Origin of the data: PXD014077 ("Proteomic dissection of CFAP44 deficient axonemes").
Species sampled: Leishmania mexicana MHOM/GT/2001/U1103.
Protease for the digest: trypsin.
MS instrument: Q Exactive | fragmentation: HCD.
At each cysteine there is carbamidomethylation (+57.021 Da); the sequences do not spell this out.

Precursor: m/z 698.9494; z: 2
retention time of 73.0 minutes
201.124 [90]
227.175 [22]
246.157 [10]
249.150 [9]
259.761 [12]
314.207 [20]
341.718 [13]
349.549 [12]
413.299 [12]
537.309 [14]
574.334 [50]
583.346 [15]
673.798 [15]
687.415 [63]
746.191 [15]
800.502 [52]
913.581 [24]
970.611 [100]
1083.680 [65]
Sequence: SLLLGILLQSLAR (99%)
Molecular formula: C64H117N17O17
Calculated mass: 1395.8813 Da
Explained intensity: 81%
Observed mass: 1395.884 Da
Order not shown by the fragments: S1-L2, Q9-L11, A12-R13
Interpreted peaks: y2 at 246.157; y5 at 574.334; y6 at 687.415; y7 at 800.502; y8 at 913.581; y9 at 970.611; y10 at 1083.680; b2 at 201.124; b3 at 314.207; LL internal at 227.175